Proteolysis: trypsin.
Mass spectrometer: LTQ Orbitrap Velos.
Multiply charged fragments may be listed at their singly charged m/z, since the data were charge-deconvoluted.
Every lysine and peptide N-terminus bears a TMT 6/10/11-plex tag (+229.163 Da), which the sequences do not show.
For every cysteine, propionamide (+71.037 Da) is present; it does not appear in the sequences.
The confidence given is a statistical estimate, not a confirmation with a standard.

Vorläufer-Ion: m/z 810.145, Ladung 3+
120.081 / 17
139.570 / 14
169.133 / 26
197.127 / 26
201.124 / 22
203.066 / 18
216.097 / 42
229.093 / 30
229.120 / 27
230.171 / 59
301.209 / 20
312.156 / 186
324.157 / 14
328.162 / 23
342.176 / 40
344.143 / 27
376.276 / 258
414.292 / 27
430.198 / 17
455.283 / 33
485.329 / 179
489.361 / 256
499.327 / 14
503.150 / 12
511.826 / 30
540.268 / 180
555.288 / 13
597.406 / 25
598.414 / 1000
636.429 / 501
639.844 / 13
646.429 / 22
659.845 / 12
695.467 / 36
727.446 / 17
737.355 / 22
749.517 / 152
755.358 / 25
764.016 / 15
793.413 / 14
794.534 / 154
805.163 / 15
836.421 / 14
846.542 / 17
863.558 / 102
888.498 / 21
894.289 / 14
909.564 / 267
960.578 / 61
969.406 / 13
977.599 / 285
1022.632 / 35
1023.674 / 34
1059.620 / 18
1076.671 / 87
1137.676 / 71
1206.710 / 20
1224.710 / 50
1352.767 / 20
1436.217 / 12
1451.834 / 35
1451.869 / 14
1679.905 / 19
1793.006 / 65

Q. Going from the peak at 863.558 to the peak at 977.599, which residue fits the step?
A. A residue mass of 114.043, that of asparagine (N), matches the observed gap of 114.041.

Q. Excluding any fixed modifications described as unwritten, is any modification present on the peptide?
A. Modifications to report: none.

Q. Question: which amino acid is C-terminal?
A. Lysine (K).

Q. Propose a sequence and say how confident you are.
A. AIAIPVDLDSQVNNLFLK (prob. 0.99)

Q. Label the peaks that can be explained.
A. 120.081 = imm. F, 169.133 = int(PV-CO), 197.127 = int(PV), 201.124 = int(DL-CO), 203.066 = int(DS), 216.097 = int(SQ), 229.093 = int(NN), 229.120 = int(DL), 230.171 = whole tag, 301.209 = b1+, 312.156 = int(PVD), 328.162 = int(VNN), 342.176 = int(QVN), 344.143 = int(DLD), 376.276 = y1+, 414.292 = b2+, 430.198 = int(DSQV), 485.329 = b3+, 489.361 = y2+, 540.268 = int(PVDLD), 598.414 = b4+, 636.429 = y3+, 695.467 = b5+, 749.517 = y4+, 794.534 = b6+, 863.558 = y5+, 909.564 = b7+, 960.578 = y6-NH3+, 977.599 = y6+, 1076.671 = y7+, 1137.676 = b9+, 1224.710 = b10+, 1352.767 = b11+, 1451.834 = b12+, 1793.006 = b15+

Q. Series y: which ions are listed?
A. y1, y2, y3, y4, y5, y6 and y7.

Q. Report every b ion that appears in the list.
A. b1, b2, b3, b4, b5, b6, b7, b9, b10, b11, b12 and b15.

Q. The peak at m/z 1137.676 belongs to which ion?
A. The peak at m/z 1137.676 belongs to b9+, i.e. the first 9 residues (AIAIPVDLD), charge 1+.